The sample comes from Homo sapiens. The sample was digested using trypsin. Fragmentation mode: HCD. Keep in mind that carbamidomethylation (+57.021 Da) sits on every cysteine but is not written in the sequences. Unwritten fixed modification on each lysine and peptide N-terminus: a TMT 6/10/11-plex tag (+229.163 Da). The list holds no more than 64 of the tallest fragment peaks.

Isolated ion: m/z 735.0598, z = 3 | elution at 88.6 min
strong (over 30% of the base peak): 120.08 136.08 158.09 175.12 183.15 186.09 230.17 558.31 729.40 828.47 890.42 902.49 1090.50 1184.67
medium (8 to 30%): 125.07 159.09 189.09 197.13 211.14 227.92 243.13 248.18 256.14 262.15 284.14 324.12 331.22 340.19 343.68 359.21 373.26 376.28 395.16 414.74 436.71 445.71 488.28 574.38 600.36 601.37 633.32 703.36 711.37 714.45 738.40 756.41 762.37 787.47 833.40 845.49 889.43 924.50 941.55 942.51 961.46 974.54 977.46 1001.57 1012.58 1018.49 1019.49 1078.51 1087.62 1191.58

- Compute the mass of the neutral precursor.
  Take the m/z, subtract 1.00728, multiply what remains by 3, and you get 2202.158 Da.

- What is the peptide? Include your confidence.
  ELQEVIALTSQELEESR, probability 99%

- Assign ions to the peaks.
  {"y1": 175.12, "y2": 262.15, "y5": 633.32, "y6": 762.37, "y7": 890.42, "y7 2+": 445.71, "y8": 977.46, "y9": 1078.51, "y10": 1191.58, "b1": 359.21, "b3": 600.36, "b4": 729.40, "b5": 828.47, "b6": 941.55, "b7": 1012.58, "y1-NH3": 158.09, "y7-H2O 2+": 436.71, "a1": 331.22, "intact tag": 230.17}